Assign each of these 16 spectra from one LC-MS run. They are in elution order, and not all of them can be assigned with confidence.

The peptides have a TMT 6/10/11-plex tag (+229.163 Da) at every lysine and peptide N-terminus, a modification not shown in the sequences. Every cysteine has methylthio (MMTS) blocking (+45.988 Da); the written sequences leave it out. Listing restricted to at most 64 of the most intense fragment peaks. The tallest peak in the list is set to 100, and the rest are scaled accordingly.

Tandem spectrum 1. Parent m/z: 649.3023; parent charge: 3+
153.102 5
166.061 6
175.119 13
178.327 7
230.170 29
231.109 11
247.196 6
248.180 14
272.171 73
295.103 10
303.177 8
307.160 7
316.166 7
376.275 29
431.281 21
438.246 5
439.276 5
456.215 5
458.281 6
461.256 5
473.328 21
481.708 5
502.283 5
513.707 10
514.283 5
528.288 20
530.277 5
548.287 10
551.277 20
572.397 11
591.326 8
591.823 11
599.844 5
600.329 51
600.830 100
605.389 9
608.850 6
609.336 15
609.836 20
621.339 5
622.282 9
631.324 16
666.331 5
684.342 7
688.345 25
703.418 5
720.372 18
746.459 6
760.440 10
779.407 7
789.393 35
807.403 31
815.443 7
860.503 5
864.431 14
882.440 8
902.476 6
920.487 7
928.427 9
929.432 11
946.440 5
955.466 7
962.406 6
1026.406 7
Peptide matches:
- GSSSTASLPM[+15.9949]SS[+79.9663]PQQR: strong
- GSSSTASLPM[+15.9949]S[+79.9663]SPQQR: very weak
From protein: Popeye domain-containing protein 1 (Popdc1, Q9ES83)
What each peak is under the best match:
175.119 y1
230.170 whole tag
303.177 y2
461.256 b3
481.708 y8-CH4SO^2
513.707 y8^2
528.288 y4
530.277 b4-H2O
548.287 b4
631.324 b5-H2O
684.342 y6-H3PO4
720.372 b6
779.407 a7
789.393 b7-H2O
807.403 b7
902.476 b8-H2O
920.487 b8
928.427 y8-H3PO4
962.406 y8-CH4SO
1026.406 y8

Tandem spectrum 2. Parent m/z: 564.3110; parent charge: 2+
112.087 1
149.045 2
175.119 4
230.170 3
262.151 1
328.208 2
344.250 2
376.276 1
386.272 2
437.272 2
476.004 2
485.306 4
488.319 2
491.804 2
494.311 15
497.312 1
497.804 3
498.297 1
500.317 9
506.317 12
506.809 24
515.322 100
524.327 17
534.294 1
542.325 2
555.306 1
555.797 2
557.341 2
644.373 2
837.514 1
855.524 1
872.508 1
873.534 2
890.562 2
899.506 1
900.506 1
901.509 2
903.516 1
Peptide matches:
- RSS[+79.9663]LLSR: strong
- RS[+79.9663]SLLSR: very weak
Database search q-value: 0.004 | From protein: Bcl-2-like protein 11 (Bcl2l11, O54918)
What each peak is under the best match:
112.087 immonium R-NH3
175.119 y1
230.170 whole tag
262.151 y2
328.208 b4-H3PO4^2
386.272 b1
488.319 y4
515.322 precursor-H3PO4^2
542.325 b3-H3PO4
555.306 precursor-H2O^2
555.797 precursor-NH3^2
557.341 y5-H3PO4
644.373 y6-H3PO4
855.524 b6-H3PO4

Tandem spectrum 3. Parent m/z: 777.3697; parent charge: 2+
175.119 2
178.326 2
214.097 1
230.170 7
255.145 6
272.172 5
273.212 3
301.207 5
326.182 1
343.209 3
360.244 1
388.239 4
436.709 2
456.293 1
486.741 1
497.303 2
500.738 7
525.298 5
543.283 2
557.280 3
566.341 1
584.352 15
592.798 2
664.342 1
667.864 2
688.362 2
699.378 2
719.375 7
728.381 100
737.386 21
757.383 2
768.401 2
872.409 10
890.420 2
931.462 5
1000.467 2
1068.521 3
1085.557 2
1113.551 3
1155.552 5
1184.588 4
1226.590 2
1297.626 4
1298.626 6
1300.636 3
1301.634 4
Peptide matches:
- ASHYS[+79.9663]DQLAPR: very strong
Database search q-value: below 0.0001 | From protein: Protein transport protein Sec16A (Sec16a, E9QAT4)
What each peak is:
175.119 y1
230.170 whole tag
255.145 y2-NH3
272.172 y2
273.212 a1
301.207 b1
326.182 y3-NH3
343.209 y3
360.244 a2
388.239 b2
436.709 b6-H3PO4^2
456.293 y4
497.303 a3
500.738 b7-H3PO4^2
525.298 b3
557.280 b8-H3PO4^2
584.352 y5
592.798 b9-H3PO4^2
688.362 b4
699.378 y6
728.381 precursor-H3PO4^2
757.383 b5-H3PO4
768.401 y7-H3PO4
872.409 b6-H3PO4
931.462 y8-H3PO4
1000.467 b7-H3PO4
1068.521 y9-H3PO4
1113.551 b8-H3PO4
1155.552 y10-H3PO4
1184.588 b9-H3PO4

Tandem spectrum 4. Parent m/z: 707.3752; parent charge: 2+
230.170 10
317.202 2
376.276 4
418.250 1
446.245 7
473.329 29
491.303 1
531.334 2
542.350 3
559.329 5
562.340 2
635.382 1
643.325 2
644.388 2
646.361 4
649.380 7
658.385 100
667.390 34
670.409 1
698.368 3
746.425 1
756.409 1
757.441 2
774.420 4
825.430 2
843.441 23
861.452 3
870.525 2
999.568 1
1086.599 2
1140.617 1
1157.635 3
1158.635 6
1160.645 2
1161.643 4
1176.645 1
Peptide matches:
- SELSQS[+79.9663]PK: very strong
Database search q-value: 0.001 | From protein: Xin actin-binding repeat-containing protein 2 (Xirp2, Q4U4S6)
What each peak is:
230.170 whole tag
317.202 b1
376.276 y1
418.250 a2
446.245 b2
473.329 y2
531.334 a3
542.350 y3-H3PO4
559.329 b3
646.361 b4
658.385 precursor-H3PO4^2
670.409 y4-H3PO4
698.368 precursor-H2O^2
746.425 a5
756.409 b5-H2O
757.441 y5-H3PO4
774.420 b5
843.441 b6-H3PO4
870.525 y6-H3PO4
999.568 y7-H3PO4

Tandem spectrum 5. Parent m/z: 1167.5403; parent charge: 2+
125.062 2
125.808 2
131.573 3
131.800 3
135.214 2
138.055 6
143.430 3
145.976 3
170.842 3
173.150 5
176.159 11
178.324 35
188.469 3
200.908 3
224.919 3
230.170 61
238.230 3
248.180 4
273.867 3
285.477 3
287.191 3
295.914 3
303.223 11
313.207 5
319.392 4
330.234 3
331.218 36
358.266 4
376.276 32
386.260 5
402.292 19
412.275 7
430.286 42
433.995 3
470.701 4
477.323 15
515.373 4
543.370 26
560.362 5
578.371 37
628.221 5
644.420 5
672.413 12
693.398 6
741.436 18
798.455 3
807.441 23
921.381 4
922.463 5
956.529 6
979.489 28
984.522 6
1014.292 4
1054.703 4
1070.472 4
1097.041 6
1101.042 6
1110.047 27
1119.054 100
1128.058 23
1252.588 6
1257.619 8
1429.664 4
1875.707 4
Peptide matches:
- TVLES[+79.9663]GGETGDGDNDTTK: very strong
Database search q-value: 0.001 | From protein: H/ACA ribonucleoprotein complex subunit DKC1 (Dkc1, Q9ESX5)
What each peak is:
230.170 whole tag
303.223 a1
331.218 b1
358.266 y1-H2O
376.276 y1
402.292 a2
412.275 b2-H2O
430.286 b2
477.323 y2
515.373 a3
543.370 b3
560.362 y3-H2O
578.371 y3
644.420 a4
672.413 b4
693.398 y4
741.436 b5-H3PO4
798.455 b6-H3PO4
807.441 y5
922.463 y6
979.489 y7
984.522 b8-H3PO4
1252.588 y10
1257.619 b11-H3PO4
1429.664 b13-H3PO4

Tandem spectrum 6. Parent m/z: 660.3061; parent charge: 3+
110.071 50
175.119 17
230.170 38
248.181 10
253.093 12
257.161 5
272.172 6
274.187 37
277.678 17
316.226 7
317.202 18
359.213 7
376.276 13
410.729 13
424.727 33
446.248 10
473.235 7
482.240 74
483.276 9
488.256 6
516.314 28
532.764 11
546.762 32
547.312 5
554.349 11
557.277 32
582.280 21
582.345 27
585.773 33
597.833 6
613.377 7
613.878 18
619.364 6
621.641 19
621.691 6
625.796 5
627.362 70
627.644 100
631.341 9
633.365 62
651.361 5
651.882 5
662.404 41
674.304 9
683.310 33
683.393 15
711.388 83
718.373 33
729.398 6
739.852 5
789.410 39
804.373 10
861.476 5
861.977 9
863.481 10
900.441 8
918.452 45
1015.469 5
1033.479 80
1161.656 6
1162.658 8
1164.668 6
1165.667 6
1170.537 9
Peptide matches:
- SPS[+79.9663]VEHDEASDLEVR: strong
- S[+79.9663]PSVEHDEASDLEVR: very weak
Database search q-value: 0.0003 | From protein: Smoothelin-like protein 2 (Smtnl2, Q8CI12)
What each peak is under the best match:
110.071 immonium H
175.119 y1
230.170 whole tag
253.093 int(HD)
257.161 y2-NH3
274.187 y2
317.202 b1
424.727 b6-H3PO4^2
482.240 b7-H3PO4^2
483.276 b3-H3PO4
516.314 y4
546.762 b8-H3PO4^2
582.280 b9-H3PO4^2
582.345 b4-H3PO4
585.773 y10^2
625.796 b10-H3PO4^2
627.644 precursor-H3PO4^3
631.341 y5
683.310 b11-H3PO4^2
711.388 b5-H3PO4
718.373 y6
739.852 b12-H3PO4^2
789.410 y7
804.373 b13-H3PO4^2
900.441 y8-H2O
918.452 y8
1015.469 y9-H2O
1033.479 y9
1170.537 y10

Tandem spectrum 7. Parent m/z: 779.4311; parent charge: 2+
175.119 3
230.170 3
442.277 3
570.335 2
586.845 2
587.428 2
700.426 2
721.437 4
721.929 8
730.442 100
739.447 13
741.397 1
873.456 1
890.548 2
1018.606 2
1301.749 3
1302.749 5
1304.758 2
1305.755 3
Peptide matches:
- KSFS[+79.9663]QPGLR: weak
- KS[+79.9663]FSQPGLR: weak
From protein: TBC1 domain family member 1 (Tbc1d1, Q60949)
What each peak is under the best match:
175.119 y1
230.170 whole tag
442.277 y4
570.335 y5
586.845 b7-H3PO4^2
587.428 b1
730.442 precursor-H3PO4^2
873.456 y8-H3PO4
890.548 b4-H3PO4
1018.606 b5-H3PO4

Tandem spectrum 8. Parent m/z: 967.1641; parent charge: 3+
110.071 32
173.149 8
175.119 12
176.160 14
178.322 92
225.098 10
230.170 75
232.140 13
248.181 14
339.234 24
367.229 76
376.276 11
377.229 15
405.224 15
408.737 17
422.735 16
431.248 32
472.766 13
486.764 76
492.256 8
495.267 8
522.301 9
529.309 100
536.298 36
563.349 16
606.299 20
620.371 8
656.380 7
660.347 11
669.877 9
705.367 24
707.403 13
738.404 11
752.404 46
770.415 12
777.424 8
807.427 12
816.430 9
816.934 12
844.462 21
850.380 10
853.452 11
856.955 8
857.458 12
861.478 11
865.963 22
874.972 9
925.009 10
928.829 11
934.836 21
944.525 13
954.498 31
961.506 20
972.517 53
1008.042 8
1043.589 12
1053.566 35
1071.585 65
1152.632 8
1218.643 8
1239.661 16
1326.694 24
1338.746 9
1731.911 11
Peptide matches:
- HPVGSHQVPGLHSSVVTTPGS[+79.9663]PSLGR: strong
From protein: Tensin-1 (Tns1, E9Q0S6)
What each peak is:
110.071 immonium H
175.119 y1
225.098 int(SH)
230.170 whole tag
232.140 y2
339.234 a1
367.229 b1
405.224 int(PGLH)
422.735 b6^2
486.764 b7^2
492.256 int(PGLHS)
529.309 y5
536.298 b8^2
563.349 b3
606.299 int(PVGSHQ)
620.371 b4
669.877 b11^2
707.403 b5
738.404 b12^2
752.404 y8-H3PO4
816.430 b14-H2O^2
816.934 b14-H2O^2 isotope
844.462 b6
850.380 y8
853.452 y9-H3PO4
865.963 b15-H2O^2
874.972 b15^2
944.525 a7
972.517 b7
1043.589 a8
1071.585 b8
1152.632 y12-H3PO4
1239.661 y13-H3PO4
1326.694 y14-H3PO4
1338.746 b11
1731.911 b15-NH3

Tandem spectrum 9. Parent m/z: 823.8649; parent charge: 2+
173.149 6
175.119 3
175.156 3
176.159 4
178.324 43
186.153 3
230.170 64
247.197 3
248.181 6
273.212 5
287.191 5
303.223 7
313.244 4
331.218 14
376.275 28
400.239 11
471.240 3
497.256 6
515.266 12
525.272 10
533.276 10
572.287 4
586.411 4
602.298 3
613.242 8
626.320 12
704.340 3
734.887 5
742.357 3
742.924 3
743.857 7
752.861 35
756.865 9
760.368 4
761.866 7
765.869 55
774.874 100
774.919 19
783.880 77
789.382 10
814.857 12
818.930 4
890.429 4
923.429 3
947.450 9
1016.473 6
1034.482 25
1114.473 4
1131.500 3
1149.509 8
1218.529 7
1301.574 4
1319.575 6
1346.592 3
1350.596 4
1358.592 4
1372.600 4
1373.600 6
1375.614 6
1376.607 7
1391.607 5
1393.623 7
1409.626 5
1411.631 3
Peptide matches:
- TS[+79.9663]DSGTYTCK: very strong
From protein: Titin (Ttn, A2ASS6)
What each peak is:
230.170 whole tag
303.223 a1
331.218 b1
376.275 y1
400.239 b2-H3PO4
515.266 b3-H3PO4
525.272 y2
602.298 b4-H3PO4
613.242 b3
626.320 y3
760.368 b6-H3PO4
774.874 precursor-H3PO4^2
789.382 y4
814.857 precursor-H2O^2
890.429 y5
923.429 b7-H3PO4
947.450 y6
1016.473 y7-H2O
1034.482 y7
1131.500 y8-H2O
1149.509 y8
1218.529 y9-H3PO4

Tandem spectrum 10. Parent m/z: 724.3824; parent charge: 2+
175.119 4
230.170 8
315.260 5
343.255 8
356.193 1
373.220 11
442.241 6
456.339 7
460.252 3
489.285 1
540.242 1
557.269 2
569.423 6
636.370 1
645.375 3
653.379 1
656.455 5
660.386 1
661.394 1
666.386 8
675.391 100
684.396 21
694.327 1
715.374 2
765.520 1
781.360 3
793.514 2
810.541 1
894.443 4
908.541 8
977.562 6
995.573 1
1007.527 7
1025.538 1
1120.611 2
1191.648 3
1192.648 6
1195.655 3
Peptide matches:
- ILLSHDS[+79.9663]PTR: very strong
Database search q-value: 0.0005 | From protein: Actin-binding Rho-activating protein (Abra, Q8BUZ1)
What each peak is:
175.119 y1
230.170 whole tag
315.260 a1
343.255 b1
356.193 y3-NH3
373.220 y3
442.241 y4-H3PO4
456.339 b2
489.285 b7-H3PO4^2
557.269 y5-H3PO4
569.423 b3
656.455 b4
675.391 precursor-H3PO4^2
694.327 y6-H3PO4
715.374 precursor-H2O^2
765.520 a5
781.360 y7-H3PO4
793.514 b5
894.443 y8-H3PO4
908.541 b6
977.562 b7-H3PO4
1007.527 y9-H3PO4

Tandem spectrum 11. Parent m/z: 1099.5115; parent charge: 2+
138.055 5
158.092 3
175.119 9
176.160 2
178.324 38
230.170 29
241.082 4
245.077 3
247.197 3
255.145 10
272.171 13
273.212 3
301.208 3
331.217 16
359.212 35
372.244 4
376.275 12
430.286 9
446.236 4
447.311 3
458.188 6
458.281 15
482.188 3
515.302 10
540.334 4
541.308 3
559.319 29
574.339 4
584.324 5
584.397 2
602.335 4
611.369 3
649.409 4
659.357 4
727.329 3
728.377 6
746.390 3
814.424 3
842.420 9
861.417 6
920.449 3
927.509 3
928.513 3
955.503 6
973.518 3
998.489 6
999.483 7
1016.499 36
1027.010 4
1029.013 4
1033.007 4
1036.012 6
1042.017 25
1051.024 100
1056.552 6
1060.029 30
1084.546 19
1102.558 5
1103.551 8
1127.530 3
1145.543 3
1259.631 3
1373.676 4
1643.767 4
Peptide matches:
- EVGSGS[+79.9663]NLEPGTSDLSSPR: strong
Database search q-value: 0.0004 | From protein: Protein phosphatase 1 regulatory subunit 3A (Ppp1r3a, Q99MR9)
What each peak is:
158.092 y1-NH3
175.119 y1
230.170 whole tag
255.145 y2-NH3
272.171 y2
331.217 a1
359.212 b1
430.286 a2
446.236 y4
458.188 int(PGTSD)
458.281 b2
515.302 b3
541.308 y5-H2O
559.319 y5
574.339 a4
584.324 b4-H2O
602.335 b4
659.357 b5
728.377 b6-H3PO4
842.420 b7-H3PO4
955.503 b8-H3PO4
998.489 y10-H2O
1016.499 y10
1084.546 b9-H3PO4
1127.530 y11-H2O
1145.543 y11

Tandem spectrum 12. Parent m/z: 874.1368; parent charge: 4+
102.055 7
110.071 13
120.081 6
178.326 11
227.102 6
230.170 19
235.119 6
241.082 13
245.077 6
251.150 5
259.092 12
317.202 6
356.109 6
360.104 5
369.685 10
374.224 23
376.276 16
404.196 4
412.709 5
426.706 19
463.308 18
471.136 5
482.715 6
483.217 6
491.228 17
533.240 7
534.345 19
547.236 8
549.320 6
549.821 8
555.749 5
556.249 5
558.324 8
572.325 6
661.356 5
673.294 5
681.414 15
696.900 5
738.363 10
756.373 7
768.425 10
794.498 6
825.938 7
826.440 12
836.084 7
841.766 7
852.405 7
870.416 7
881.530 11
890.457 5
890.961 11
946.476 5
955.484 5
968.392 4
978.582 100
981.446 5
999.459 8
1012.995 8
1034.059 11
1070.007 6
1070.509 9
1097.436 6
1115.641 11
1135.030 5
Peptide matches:
- SGPTS[+79.9663]DNEEEDDEEDGSYLHPSLFASK: strong
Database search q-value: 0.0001 | From protein: Splicing factor, suppressor of white-apricot homolog (Sfswap, Q3USH5)
What each peak is:
102.055 immonium E
110.071 immonium H
120.081 immonium F
230.170 whole tag
235.119 int(HP)
241.082 int(EE-H2O)
245.077 int(ED)
251.150 int(LH)
259.092 int(EE)
317.202 b1
360.104 int(EDD)
374.224 b2
376.276 y1
463.308 y2
534.345 y3
549.320 y8-H2O^2
549.821 y8-H2O^2 isotope
558.324 y8^2
572.325 b4
681.414 y4
756.373 b6-H3PO4
768.425 y12^2
794.498 y5
825.938 y13^2
826.440 y13^2 isotope
870.416 b7-H3PO4
881.530 y6
890.457 y14^2
890.961 y14^2 isotope
946.476 y15-NH3^2
968.392 b7
978.582 y7
999.459 b8-H3PO4
1070.007 y17^2
1070.509 y17^2 isotope
1097.436 b8
1115.641 y8

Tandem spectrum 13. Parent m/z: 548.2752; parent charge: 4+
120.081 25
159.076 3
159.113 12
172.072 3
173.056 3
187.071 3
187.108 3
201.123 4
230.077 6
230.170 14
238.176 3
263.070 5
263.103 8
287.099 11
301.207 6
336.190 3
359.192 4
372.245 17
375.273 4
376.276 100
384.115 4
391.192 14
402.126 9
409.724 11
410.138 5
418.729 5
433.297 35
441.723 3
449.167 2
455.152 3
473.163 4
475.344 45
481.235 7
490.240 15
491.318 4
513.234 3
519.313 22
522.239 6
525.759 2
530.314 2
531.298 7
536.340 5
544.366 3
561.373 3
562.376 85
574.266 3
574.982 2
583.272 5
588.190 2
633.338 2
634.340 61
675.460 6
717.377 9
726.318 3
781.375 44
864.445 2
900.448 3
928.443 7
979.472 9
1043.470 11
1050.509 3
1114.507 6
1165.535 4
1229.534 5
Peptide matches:
- AAFDM[+15.9949]FDADGGGDISVK: very strong
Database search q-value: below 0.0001 | From protein: Troponin C, skeletal muscle (Tnnc2, P20801)
What each peak is:
120.081 immonium F
159.076 int(DA-CO)
159.113 int(SV-CO)
172.072 int(GGG)
173.056 int(DG)
187.071 int(DA)
187.108 int(SV)
201.123 int(IS)
230.077 int(DGG)
230.170 whole tag
238.176 y2^2
263.070 int(DM[+15.9949])
263.103 int(FD)
287.099 int(DGGG)
301.207 b1
372.245 b2
376.276 y1
410.138 int(FDM[+15.9949])
449.167 int(FDAD)
475.344 y2
491.318 a3
519.313 b3
544.366 y3-H2O
562.376 y3
634.340 b4
675.460 y4
717.377 b5-CH4SO
781.375 b5
864.445 b6-CH4SO
900.448 a6
928.443 b6
979.472 b7-CH4SO
1043.470 b7
1050.509 b8-CH4SO
1114.507 b8
1165.535 b9-CH4SO
1229.534 b9

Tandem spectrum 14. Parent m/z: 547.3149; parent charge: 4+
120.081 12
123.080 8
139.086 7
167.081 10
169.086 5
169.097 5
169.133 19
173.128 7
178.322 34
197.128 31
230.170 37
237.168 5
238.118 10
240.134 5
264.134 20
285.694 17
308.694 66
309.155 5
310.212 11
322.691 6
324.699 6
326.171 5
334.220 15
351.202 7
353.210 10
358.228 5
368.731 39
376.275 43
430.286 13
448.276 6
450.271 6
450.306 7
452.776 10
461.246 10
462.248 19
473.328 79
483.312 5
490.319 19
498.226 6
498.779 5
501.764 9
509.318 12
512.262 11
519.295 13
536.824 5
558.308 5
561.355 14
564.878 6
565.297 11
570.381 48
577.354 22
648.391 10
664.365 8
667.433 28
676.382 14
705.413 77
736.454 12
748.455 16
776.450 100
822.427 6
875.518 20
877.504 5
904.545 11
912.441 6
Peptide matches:
- TVFAGAVPVLPAS[+79.9663]PPPK: very strong
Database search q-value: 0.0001 | From protein: Epidermal growth factor receptor substrate 15-like 1 (Eps15l1, Q60902)
What each peak is:
120.081 immonium F
169.097 int(PA)
169.133 int(VP-CO)
197.128 int(VP)
230.170 whole tag
237.168 y2^2
285.694 y3^2
310.212 int(PVL)
334.220 y4^2
368.731 y5-H3PO4^2
376.275 y1
430.286 b2
452.776 y7-H3PO4^2
473.328 y2
501.764 y7^2
509.318 y8-H3PO4^2
558.308 y8^2
570.381 y3
577.354 b3
648.391 b4
667.433 y4
705.413 b5
736.454 y5-H3PO4
748.455 a6
776.450 b6
875.518 b7
904.545 y7-H3PO4

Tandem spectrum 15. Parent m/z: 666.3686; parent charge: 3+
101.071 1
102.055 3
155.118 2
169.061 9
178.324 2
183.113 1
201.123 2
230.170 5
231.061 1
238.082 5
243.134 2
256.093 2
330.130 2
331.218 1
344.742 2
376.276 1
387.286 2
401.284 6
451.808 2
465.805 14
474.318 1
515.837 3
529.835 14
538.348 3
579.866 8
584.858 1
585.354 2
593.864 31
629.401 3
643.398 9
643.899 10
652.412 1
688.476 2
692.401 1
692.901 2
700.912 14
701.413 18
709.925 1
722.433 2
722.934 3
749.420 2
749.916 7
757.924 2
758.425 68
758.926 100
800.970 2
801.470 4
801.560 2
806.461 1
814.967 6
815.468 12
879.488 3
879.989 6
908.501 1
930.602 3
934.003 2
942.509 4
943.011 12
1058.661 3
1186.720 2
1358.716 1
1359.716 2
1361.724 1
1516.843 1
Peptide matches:
- TVS[+79.9663]DEARQLVGRK: strong
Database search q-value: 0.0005 | From protein: Isoform 4 of Serine/threonine-protein phosphatase 2A 56 kDa regulatory subunit gamma isoform (Ppp2r5c, Q60996-4)
What each peak is:
101.071 immonium Q
102.055 immonium E
230.170 whole tag
331.218 b1
344.742 y4^2
376.276 y1
401.284 y5^2
643.398 y9^2
643.899 y9^2 isotope
688.476 y4
692.401 y10-NH3^2
692.901 y10-NH3^2 isotope
700.912 y10^2
701.413 y10^2 isotope
801.560 y5

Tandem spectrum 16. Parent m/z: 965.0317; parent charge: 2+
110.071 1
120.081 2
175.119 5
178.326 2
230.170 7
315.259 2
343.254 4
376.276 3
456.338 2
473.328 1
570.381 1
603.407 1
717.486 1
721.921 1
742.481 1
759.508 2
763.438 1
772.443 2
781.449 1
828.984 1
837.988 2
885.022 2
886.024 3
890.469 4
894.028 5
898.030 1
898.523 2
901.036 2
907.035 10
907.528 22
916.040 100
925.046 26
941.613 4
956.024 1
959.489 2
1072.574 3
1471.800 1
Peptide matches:
- IIFRLS[+79.9663]GTGSAGATIR: strong
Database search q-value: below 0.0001 | From protein: Phosphoglucomutase-1 (Pgm1, Q9D0F9)
What each peak is:
120.081 immonium F
175.119 y1
230.170 whole tag
315.259 a1
343.254 b1
456.338 b2
603.407 b3
721.921 b13-H3PO4^2
742.481 b4-NH3
759.508 b4
772.443 b14-H3PO4^2
828.984 b15-H3PO4^2
890.469 y10
916.040 precursor-H3PO4^2
941.613 b6-H3PO4
956.024 precursor-H2O^2
959.489 y11-H3PO4
1072.574 y12-H3PO4

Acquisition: The sample originates from Mus musculus. Sample details: strain: C57BL/6J; material: quadriceps muscle; extract: TiO2 phosphopeptide enrichment (acetyl-lysine flow-through); sex: male; mixed groups: young, aged, aged + Corylin, pooled reference. The protease used was trypsin. The peptides were measured on Orbitrap Fusion Lumos.